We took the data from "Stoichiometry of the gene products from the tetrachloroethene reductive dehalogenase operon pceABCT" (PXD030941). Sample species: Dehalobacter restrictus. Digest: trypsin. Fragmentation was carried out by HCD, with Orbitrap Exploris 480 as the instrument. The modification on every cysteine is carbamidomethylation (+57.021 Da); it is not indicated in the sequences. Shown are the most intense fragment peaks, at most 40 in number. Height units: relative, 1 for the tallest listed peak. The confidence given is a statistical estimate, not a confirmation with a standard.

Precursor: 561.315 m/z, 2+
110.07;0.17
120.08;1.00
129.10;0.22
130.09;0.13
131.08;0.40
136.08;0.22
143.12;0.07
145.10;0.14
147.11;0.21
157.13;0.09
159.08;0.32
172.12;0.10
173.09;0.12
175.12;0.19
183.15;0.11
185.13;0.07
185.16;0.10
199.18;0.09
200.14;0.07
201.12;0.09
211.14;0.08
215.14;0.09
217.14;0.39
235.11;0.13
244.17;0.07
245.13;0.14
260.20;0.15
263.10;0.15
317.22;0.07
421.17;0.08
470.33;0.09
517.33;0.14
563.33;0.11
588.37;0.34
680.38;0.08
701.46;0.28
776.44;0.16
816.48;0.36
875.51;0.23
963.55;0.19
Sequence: SAFDIASGLLK, 99%
Modified residues: none
Molecular formula: C51H84N12O16
Calculated monoisotopic mass: 1120.6128 Da
Matched intensity: 59%
Bonds covered: 7 of 10
Source protein: Radical SAM protein (GQ588_01770, A0A857DF21)
Position in protein: 337-347
Stretches of unproven order: S1-A2, S7-L9
Matched peaks:
110.07;0.17 n/a
120.08;1.00 immonium F
129.10;0.22 y1-H2O
130.09;0.13 y1-NH3
131.08;0.40 a2
136.08;0.22 n/a
143.12;0.07 n/a
145.10;0.14 n/a
147.11;0.21 y1
157.13;0.09 int. IA-CO
159.08;0.32 b2
172.12;0.10 n/a
173.09;0.12 n/a
175.12;0.19 n/a
183.15;0.11 n/a
185.13;0.07 int. IA
185.16;0.10 n/a
199.18;0.09 n/a
200.14;0.07 n/a
201.12;0.09 n/a
211.14;0.08 n/a
215.14;0.09 n/a
217.14;0.39 n/a
235.11;0.13 int. FD-CO
244.17;0.07 n/a
245.13;0.14 n/a
260.20;0.15 y2
263.10;0.15 int. FD
317.22;0.07 n/a
421.17;0.08 b4
470.33;0.09 n/a
517.33;0.14 y5
563.33;0.11 n/a
588.37;0.34 y6
680.38;0.08 n/a
701.46;0.28 y7
776.44;0.16 n/a
816.48;0.36 y8
875.51;0.23 n/a
963.55;0.19 y9